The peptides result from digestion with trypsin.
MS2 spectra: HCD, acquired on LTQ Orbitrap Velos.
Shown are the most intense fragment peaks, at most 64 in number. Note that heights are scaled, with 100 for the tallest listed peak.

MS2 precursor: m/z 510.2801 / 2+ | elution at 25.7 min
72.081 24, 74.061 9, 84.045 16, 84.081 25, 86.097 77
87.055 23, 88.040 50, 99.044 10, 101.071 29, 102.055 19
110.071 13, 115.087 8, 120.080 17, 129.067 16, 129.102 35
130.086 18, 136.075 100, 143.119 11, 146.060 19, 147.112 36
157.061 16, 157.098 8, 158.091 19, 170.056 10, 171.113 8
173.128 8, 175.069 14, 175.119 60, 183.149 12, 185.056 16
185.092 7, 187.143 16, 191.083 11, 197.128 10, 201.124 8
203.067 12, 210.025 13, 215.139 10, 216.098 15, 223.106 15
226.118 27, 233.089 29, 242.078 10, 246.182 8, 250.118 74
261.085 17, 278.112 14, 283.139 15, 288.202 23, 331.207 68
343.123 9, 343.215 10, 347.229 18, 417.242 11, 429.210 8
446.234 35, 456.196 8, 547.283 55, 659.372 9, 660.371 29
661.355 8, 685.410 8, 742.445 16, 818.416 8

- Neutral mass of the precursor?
  Multiplying (m/z − 1.00728) by 2 gives a neutral mass of 1018.546 Da.

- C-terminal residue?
  K (lysine).

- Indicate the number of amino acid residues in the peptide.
  Length: 9 residues.

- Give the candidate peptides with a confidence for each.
  NYGPQITVK - 99%

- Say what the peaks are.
  72.08: Imm-V, 74.06: Imm-T, 84.05: Imm-Q-NH3, 84.08: Imm-K-NH3, 86.10: Imm-L/I, 87.06: a_1, 101.07: Imm-Q, 129.10: y_1-H2O, 130.09: y_1-NH3, 136.08: Imm-Y, 147.11: y_1, 246.18: y_2, 250.12: a_2, 261.09: b_2-NH3, 278.11: b_2, 283.14: internal-GPQ, 343.22: y_6++, 347.23: y_3, 742.45: y_7

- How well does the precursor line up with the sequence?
  The theoretical m/z is 510.2796, which gives an error of +0.9 ppm.

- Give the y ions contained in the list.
  y1, y2, y3, y6 and y7.

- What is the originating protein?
  HECT-type E3 ubiquitin transferase (Herc1, E9PZP8), residues 4467 to 4475.

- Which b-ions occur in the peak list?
  b2.